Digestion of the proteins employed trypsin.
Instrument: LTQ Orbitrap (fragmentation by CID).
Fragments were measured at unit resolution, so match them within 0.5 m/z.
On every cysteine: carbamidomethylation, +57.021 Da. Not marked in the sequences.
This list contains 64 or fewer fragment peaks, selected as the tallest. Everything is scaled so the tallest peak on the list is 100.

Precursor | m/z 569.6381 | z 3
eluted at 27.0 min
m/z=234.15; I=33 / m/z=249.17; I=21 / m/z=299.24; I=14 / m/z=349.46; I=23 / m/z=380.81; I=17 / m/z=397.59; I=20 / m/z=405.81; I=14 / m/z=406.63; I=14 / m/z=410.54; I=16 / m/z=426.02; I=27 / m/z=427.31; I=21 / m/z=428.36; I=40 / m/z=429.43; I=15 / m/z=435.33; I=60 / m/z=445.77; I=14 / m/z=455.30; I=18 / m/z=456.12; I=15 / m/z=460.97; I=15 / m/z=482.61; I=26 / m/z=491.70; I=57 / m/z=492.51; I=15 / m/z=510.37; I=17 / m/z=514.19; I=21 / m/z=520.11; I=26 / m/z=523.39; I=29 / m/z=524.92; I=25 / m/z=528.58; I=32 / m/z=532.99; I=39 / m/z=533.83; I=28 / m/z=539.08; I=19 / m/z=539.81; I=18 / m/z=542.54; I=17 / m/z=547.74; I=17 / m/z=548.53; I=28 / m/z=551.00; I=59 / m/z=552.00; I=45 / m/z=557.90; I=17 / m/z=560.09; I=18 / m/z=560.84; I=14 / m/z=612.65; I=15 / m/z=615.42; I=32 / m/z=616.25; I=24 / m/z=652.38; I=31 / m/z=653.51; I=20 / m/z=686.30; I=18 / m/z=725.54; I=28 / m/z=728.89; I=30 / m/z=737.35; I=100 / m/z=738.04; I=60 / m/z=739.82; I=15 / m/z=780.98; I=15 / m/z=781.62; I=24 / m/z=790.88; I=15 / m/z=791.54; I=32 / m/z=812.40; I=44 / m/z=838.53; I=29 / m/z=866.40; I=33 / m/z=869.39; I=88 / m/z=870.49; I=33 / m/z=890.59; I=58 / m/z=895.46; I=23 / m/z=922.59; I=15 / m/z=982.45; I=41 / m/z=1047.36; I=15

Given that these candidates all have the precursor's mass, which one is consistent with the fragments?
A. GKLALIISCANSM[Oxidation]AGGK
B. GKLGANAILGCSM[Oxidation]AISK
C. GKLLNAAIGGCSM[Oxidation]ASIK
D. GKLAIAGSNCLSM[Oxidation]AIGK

Select B (GKLGANAILGCSM[Oxidation]AISK).

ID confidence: high, 99%
Peak annotations:
b15^2: 737.35
y8: 869.39
y8^2: 435.33
y16^3: 551.00
y9^2: 491.70
y7: 812.40
y9: 982.45
y2: 234.15
y8 M+1: 870.49
b11^2: 528.58
y6: 652.38
b9: 838.53
y10^2: 548.53
b8: 725.54
b10: 895.46
b5: 427.31
b16^2: 780.98
b3: 299.24